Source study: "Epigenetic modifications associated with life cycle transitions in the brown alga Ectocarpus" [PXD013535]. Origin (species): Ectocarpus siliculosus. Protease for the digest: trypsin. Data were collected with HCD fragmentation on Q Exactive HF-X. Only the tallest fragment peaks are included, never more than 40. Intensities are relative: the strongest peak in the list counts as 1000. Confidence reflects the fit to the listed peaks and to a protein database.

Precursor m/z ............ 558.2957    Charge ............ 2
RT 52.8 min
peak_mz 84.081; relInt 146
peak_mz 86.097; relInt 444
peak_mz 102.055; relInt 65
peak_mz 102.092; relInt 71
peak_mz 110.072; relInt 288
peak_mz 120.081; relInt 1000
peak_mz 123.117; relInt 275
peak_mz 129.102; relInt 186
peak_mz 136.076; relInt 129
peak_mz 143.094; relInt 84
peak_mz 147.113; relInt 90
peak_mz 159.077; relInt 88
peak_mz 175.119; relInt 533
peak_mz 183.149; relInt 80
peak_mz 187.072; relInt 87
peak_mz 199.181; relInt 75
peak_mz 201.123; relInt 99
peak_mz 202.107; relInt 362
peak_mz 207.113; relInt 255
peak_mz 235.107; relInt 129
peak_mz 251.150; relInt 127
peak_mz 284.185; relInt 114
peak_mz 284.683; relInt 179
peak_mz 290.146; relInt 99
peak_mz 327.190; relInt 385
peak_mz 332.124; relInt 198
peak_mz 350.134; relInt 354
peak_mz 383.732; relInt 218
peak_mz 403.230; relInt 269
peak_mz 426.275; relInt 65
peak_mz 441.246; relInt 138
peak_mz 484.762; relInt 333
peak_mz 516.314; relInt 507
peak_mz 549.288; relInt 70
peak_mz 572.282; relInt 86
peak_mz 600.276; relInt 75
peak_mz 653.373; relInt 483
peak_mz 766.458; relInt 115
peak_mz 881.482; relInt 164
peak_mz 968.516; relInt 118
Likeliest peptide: FSDLHLLDR
Conf.: very strong
Mods: none; Elemental formula: C50H78N14O15; Calculated mass: 1114.5771 Da; Precursor error: -0.2 ppm; Explained intensity: 74%; From protein: WD repeat domain phosphoinositide-interacting protein 3 (Esi_0515_0001, D7G3N5); Position in protein: 126-134; Taxon: Ectocarpus siliculosus; Precursor neutral mass: 1114.577 Da
Assignments:
86.10 Imm-L/I
110.07 Imm-H
120.08 Imm-F
175.12 y_1
207.11 a_2
235.11 b_2
251.15 internal LH
290.15 y_2
327.19 y_5(2+)
332.12 b_3-H2O
350.13 b_3
383.73 y_6(2+)
403.23 y_3
441.25 y_7(2+)
484.76 y_8(2+)
516.31 y_4
549.29 prec-H2O(2+)
572.28 a_5
600.28 b_5
653.37 y_5
766.46 y_6
881.48 y_7
968.52 y_8